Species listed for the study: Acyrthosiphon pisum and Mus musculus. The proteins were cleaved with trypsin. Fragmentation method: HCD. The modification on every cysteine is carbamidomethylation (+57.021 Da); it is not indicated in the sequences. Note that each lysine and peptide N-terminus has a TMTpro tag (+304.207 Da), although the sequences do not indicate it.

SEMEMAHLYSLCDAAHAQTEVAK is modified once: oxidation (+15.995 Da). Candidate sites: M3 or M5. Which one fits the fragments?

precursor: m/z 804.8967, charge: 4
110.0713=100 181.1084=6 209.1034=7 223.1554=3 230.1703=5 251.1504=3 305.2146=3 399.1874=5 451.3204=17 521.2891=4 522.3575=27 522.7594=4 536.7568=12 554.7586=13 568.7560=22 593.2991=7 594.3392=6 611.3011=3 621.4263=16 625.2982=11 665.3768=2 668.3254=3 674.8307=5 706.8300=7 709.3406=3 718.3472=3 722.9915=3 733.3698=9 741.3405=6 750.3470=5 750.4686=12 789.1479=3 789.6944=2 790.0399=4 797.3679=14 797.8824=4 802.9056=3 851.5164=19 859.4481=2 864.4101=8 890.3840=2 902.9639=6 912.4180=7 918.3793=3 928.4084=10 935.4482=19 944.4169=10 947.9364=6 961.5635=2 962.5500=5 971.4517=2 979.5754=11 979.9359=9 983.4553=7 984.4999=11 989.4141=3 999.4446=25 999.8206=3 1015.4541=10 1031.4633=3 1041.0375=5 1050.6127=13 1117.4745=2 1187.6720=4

Modified at M3: SEM[Oxidation]EMAHLYSLCDAAHAQTEVAK. Ion evidence (b3 at 668.3254 and b4 at 797.3679) fits M3, not M5.

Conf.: 0.99
Matched peaks:
y1 +K	451.3204
y2 +A	522.3575
y3 +V	621.4263
y4 +E	750.4686
y5 +T	851.5164
y6 +Q	979.5754
y7 +A	1050.6127
y8 +H	1187.6720
y8^2+	594.3392
y10^2+ +AA	665.3768
y12^2+ +CD	802.9056
y13^2+ +L	859.4481
y14^2+ +S	902.9639
y15^2+ +Y	984.4999
y16^2+ +L	1041.0375
y21^4+	674.8307
b2 +SE	521.2891
b3 +M[Oxidation]	668.3254
b4 +E	797.3679
b5 +M	928.4084
b6 +A	999.4446
b7^2+ +H	568.7560
b8^2+ +L	625.2982
b9^2+ +Y	706.8300
b10^2+ +S	750.3470
b13^2+ +LCD	944.4169
b14^2+ +A	979.9359
b15^2+ +A	1015.4541
b16^3+ +H	722.9915
y6-H2O	961.5635
y6-NH3	962.5500
b4-CH4SO	733.3698
b5-CH4SO	864.4101
b6-CH4SO	935.4482
b10-H2O^2+	741.3405
b11-H2O^2+	797.8824
a6	971.4517
internal AH-CO	181.1084
internal AH	209.1034
internal HL-CO	223.1554
internal HL	251.1504
imm H	110.0713
intact tag	305.2146